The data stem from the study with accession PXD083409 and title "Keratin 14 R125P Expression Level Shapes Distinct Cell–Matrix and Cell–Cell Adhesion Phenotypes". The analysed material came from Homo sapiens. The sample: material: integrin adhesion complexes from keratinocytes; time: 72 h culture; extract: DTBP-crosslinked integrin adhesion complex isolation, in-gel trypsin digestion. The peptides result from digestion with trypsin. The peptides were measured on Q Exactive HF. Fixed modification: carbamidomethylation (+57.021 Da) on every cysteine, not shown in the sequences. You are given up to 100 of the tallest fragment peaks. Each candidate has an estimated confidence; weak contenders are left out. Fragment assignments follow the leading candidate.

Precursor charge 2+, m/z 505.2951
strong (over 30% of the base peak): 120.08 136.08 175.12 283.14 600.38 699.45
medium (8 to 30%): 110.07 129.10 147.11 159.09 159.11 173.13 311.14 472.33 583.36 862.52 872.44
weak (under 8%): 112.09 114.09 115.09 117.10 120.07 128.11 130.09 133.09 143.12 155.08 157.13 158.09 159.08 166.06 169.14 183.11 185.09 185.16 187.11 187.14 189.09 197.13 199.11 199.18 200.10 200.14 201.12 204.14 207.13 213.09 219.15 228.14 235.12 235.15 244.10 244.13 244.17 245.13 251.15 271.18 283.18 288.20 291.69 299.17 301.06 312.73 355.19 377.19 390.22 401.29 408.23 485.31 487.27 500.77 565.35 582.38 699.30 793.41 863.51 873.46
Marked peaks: 175.12: y1 +R, 288.20: y2 +L, 401.29: y3 +L, 472.33: y4 +A, 600.38: y5 +Q, 699.45: y6 +V, 862.52: y7 +Y, 311.14: b2 +FY, 158.09: y1-NH3, 271.18: y2-NH3, 583.36: y5-NH3, 283.14: a2, 200.10: int QA, 200.14: int VQ-CO, 228.14: int VQ, 299.17: int VQA, 112.09: imm(R-NH3), 120.08: imm(F), 136.08: imm(Y)
Assignment: FYVQALLR
Estimated confidence: 0.99
Mods: none; Molecular formula: C49H76N12O11; Explained intensity: 66%; Protein: Kelch-like ECH-associated protein 1 (KEAP1, Q14145); Position in protein: 262-269; Observed mass: 1008.576 Da; Order taken from the database: none